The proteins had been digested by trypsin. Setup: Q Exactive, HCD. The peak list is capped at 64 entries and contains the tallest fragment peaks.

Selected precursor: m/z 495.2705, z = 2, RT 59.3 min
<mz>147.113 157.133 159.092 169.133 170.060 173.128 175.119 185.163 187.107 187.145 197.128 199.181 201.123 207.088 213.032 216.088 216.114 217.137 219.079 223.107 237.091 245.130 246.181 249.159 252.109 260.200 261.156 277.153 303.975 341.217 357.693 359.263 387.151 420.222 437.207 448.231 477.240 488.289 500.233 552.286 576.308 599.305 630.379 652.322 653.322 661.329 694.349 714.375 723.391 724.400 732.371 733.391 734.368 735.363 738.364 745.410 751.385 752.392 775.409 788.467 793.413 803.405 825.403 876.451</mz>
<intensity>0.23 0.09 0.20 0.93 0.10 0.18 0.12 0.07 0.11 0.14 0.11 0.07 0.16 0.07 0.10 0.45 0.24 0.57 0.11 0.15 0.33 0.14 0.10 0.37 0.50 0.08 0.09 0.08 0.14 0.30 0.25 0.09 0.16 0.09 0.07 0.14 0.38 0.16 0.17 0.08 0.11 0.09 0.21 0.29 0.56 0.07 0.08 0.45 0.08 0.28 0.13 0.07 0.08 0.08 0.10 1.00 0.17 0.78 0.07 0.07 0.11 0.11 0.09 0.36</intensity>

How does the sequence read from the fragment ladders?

A neutral mass of 988.526 Da follows from the precursor at m/z 495.2705 with charge 2+.

y ions, from the C-terminus, starting at water plus a proton (19.018):
y1 147.113: +128.095 = K
y2 246.181: +99.068 = V
y3 359.263: +113.082 = L/I
y 630.379: +271.116 = tentatively D + R, order unknown
y 745.410: +115.031 = D
y 876.451: +131.041 = M
Last y -> MH+ (whole peptide): 113.08 = L/I

Partial sequence: LMD[271.116]LVK. L = Leu or Ile.

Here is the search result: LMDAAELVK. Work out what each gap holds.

The gap of 271.116 is AAE, calculated 271.117.
Calculated mass 988.526 Da; observed 988.526 Da.

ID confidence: high
Fragment annotation: y1 (147.113), y2 (246.181), y3 (359.263), y6 (630.379), y7 (745.410), y8 (876.451), b2 (245.130), a2 (217.137), internal-DAAE (387.151)